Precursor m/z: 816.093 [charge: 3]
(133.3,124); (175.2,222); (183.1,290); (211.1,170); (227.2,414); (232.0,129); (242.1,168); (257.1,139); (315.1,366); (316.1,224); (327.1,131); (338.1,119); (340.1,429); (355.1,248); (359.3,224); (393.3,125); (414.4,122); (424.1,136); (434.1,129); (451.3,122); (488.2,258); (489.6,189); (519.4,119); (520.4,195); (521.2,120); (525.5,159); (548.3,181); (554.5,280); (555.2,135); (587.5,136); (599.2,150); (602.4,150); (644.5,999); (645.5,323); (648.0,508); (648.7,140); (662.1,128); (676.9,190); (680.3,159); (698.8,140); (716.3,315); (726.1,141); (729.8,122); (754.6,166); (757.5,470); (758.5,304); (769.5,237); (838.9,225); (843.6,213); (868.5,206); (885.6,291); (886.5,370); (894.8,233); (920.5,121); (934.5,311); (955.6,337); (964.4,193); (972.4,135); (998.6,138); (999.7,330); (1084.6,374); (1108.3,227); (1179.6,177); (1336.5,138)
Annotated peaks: y1 (175.2); b3 (242.1); b4 (355.1); y3 (359.3); b5-H2O (424.1); y4 (488.2); b6 (555.2); y5 (587.5); y6 (644.5); y6 iso1 (645.5); y7 (757.5); y17-H2O++ (843.6); y8-NH3 (868.5); y8 (885.6); y9 (998.6)
Shortlist:
1. GSPISLSTAC[Carbamidomethyl]SSGATAIQLGVEAIR | 0.90
PTMs: carbamidomethylation on C10; Chemical formula: C102H176N30O37S; Explained intensity: 29%; Cleavages seen: 11 of 24; Neutral mass: 2445.257 Da

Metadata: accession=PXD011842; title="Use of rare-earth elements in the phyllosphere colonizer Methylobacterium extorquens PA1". Organism(s): Methylorubrum extorquens PA1. Recorded for this sample: strain: PA1; material: bacterial cells. For digestion, trypsin was used. Fragmentation was carried out by HCD, with Orbitrap Fusion as the instrument. Fragment m/z values are accurate only to about 0.5.